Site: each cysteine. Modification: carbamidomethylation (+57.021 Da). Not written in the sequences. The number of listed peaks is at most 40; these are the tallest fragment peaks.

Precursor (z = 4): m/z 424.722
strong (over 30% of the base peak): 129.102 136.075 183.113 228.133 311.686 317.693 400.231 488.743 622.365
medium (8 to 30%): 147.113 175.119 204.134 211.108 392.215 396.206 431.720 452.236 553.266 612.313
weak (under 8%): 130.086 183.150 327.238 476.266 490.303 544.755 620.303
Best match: KVVYTENAARGDTSGK, probability 99%
Mods: none
Elemental formula: C71H118N22O26
Calculated monoisotopic mass: 1694.8588 Da
Explained intensity: 41%
Cleavages seen: 9 of 15
Protein match: Elongation factor P (efp, Q88LS0)
Residues: 134-149
Taxon: Pseudomonas putida
Order not shown by the fragments: K1-V3, A9-D12, T13-S14
Marked peaks:
y1-H2O: 129.10
y1-NH3: 130.09
Imm-Y: 136.08
y1: 147.11
y2: 204.13
b3: 327.24
y4: 392.22
y8²⁺: 396.21
y9²⁺: 431.72
y10²⁺: 488.74
b4: 490.30
y11-NH3²⁺: 544.76
y11²⁺: 553.27

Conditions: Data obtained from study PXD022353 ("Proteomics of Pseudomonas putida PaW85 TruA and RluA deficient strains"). The analysed material came from Pseudomonas putida KT2440. Conditions of this sample: strain: PaW85 (KT2440 isogenic); material: whole cells; genotype: truA deletion; medium: M9 glucose + casamino acids; time: mid-log phase. Digestion was done with trypsin. Spectra from LTQ Orbitrap XL.